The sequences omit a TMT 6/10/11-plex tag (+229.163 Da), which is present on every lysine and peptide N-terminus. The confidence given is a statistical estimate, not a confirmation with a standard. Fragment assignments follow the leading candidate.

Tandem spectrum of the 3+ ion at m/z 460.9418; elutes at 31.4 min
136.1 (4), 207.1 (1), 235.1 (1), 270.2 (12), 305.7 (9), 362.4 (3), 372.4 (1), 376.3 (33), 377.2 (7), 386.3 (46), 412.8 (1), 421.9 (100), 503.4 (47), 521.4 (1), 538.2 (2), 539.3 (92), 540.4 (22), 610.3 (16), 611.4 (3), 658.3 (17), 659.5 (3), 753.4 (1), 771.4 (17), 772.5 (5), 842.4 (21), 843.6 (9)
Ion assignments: [(376.3, "y1 +K"), (539.3, "y2 +Y"), (270.2, "y2^2"), (610.3, "y3 +A"), (305.7, "y3^2"), (362.4, "y4^2 +L"), (658.3, "b4"), (771.4, "b5 +L"), (386.3, "b5^2"), (842.4, "b6 +A"), (421.9, "b6^2"), (503.4, "b7^2 +Y"), (136.1, "Y immonium"), (540.4, "y2 isotope"), (611.4, "y3 isotope"), (659.5, "b4 isotope"), (772.5, "b5 isotope"), (843.6, "b6 isotope")]
Peptide candidates:
* AVEELAYK (99%)
Chemical formula: C58[13C]8H107N11[15N]2O18; Calculated mass: 1379.8066 Da; Precursor error: -2.2 ppm; Matched intensity: 97%; Backbone bonds with an ion: 4 of 7; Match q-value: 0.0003; From protein: BUD13 homolog (BUD13, Q9BRD0); Measured neutral mass: 1379.804 Da; Order not fixed by the main ion series: A1-E4

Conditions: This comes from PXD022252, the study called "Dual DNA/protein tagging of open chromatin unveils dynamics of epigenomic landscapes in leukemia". Sample species: Homo sapiens. Biotin-labelled nuclear lysates enriched on streptavidin beads, on-bead LysC/trypsin digestion, TMT labelling, pooling, basic reversed-phase fractionation into 24 fractions; nanoLC on Accucore C18, Orbitrap Fusion with SPS-MS3 TMT quantification. Recorded for this sample: material: nuclear lysate; extract: streptavidin enrichment of biotin-tagged chromatin proteins. Proteolysis: trypsin. Mass spectrometer LTQ Orbitrap, fragmentation CID. The fragment scans are low resolution (about ±0.5 m/z).